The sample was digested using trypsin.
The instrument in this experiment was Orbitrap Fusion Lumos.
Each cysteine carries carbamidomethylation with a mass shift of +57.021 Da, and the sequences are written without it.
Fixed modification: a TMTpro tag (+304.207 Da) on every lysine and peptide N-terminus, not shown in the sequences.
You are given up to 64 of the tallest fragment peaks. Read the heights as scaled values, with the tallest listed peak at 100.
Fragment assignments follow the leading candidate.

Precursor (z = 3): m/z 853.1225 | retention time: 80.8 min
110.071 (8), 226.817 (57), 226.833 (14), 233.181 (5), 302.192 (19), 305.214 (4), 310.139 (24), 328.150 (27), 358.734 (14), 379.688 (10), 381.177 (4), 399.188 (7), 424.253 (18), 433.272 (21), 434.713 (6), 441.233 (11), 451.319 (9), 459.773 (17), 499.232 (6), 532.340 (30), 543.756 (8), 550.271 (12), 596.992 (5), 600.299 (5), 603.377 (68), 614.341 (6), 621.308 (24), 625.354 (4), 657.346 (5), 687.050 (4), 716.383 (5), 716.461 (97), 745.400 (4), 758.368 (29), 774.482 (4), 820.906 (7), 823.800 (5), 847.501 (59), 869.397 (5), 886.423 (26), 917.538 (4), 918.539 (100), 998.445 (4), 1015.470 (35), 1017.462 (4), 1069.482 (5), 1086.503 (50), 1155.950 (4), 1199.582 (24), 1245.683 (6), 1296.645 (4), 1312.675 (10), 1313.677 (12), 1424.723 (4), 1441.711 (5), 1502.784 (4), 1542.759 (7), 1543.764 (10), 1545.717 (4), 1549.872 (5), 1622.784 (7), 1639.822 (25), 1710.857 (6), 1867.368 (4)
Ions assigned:
| m/z | ion |
|---|---|
| 918.539 | b_6 |
| 716.461 | b_4 |
| 603.377 | b_3 |
| 847.501 | b_5 |
| 1086.503 | y_9 |
| 1015.470 | y_8 |
| 532.340 | b_2 |
| 758.368 | y_6 |
| 328.150 | int(PTE) |
| 886.423 | y_7 |
| 1639.822 | y_14 |
| 621.308 | y_5 |
| 310.139 | int(PTE-H2O) |
| 1199.582 | y_10 |
| 433.272 | b_1 |
| 1313.677 | y_11 M+1 |
| 550.271 | y_4 |
| 441.233 | int(PTEL) |
| 379.688 | y_6++ |
| 1312.675 | y_11 |
| 1543.764 | y_13 M+1 |
| 110.071 | immonium H |
| 543.756 | y_9++ |
| 1542.759 | y_13 |
| 399.188 | int(APTE) |
| 1622.784 | y_14-NH3 |
| 499.232 | y_8-H2O++ |
| 1710.857 | y_15 |
| 1245.683 | b_9 |
| 1069.482 | y_9-NH3 |
| 600.299 | y_10++ |
| 869.397 | y_7-NH3 |
| 1441.711 | y_12 |
| 305.214 | whole tag |
| 998.445 | y_8-NH3 |
| 625.354 | int(PTELLA) |
Candidate: QVALMAPTELLAEQHANNFR (0.99)
Mods: only the fixed ones; Calculated monoisotopic mass: 2556.3443 Da; Measured neutral mass: 2556.346 Da; Stretches of unproven order: N17-R20